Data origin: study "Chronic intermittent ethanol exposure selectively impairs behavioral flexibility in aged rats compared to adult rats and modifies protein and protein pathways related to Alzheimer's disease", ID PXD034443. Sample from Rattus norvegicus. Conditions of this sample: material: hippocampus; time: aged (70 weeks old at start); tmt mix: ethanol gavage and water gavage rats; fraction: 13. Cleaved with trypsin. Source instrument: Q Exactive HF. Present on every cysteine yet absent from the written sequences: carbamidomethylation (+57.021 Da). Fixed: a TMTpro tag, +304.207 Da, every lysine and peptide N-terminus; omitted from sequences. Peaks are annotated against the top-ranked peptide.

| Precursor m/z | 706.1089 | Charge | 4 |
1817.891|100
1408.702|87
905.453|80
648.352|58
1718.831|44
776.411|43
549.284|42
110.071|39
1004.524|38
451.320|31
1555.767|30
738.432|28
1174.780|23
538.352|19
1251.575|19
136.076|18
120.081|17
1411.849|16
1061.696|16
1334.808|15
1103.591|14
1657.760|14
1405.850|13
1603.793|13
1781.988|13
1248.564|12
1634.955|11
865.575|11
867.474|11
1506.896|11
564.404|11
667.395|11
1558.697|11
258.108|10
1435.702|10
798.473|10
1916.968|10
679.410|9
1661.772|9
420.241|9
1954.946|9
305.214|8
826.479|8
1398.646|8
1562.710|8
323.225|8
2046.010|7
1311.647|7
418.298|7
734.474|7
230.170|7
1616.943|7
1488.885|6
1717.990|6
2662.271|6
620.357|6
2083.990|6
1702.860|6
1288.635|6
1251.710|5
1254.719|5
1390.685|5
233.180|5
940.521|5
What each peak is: none made
Peptide matches: unassigned